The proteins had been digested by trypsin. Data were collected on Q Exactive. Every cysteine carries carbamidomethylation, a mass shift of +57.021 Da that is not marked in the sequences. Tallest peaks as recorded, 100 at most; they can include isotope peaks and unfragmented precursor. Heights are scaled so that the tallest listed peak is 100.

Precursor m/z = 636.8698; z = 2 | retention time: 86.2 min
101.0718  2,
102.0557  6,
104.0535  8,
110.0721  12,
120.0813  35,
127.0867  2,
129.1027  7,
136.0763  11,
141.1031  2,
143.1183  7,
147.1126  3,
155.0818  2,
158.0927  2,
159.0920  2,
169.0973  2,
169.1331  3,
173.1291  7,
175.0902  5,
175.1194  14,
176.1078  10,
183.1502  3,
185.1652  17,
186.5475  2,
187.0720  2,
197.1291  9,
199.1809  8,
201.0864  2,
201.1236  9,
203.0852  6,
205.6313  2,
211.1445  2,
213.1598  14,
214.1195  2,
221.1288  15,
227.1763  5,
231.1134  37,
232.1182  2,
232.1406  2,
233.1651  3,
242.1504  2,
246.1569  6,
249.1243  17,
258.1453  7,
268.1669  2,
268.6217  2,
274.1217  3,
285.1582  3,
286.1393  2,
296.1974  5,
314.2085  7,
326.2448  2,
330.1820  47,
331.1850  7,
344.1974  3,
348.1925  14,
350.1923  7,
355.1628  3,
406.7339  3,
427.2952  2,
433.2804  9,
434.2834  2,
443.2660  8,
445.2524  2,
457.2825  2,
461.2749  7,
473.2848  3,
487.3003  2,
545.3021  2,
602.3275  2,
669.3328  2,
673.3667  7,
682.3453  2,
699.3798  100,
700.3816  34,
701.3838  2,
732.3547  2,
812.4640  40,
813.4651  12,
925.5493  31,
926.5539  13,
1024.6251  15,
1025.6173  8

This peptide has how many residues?
Peptide length = 11 residues.

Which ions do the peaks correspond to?
699.3798 y6
330.1820 b3-H2O
812.4640 y7
231.1134 b2-H2O
120.0813 immonium F
700.3816 y6 iso1
925.5493 y8
249.1243 b2
185.1652 int VI-CO
221.1288 a2
1024.6251 y9
348.1925 b3
213.1598 int VI
175.1194 y1
926.5539 y8 iso1
813.4651 y7 iso1
433.2804 a4
201.1236 int TV
443.2660 b4-H2O
199.1809 int IL-CO
314.2085 int TVI
173.1291 int TV-CO
461.2749 b4
350.1923 y6++
331.1850 b3-H2O iso1
102.0557 immonium E
296.1974 int TVI-H2O
227.1763 int IL
473.2848 y4
406.7339 y7++
355.1628 int PEQ
183.1502 int LP-CO
602.3275 y5
232.1182 b2-H2O iso1
427.2952 int TVIL
701.3838 y6 iso2
232.1406 y2
326.2448 int VIL
211.1445 int LP
242.1504 int QI
158.0927 y1-NH3
101.0718 immonium Q
434.2834 a4 iso1

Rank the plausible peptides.
1) FTVILPEQIGR | very strong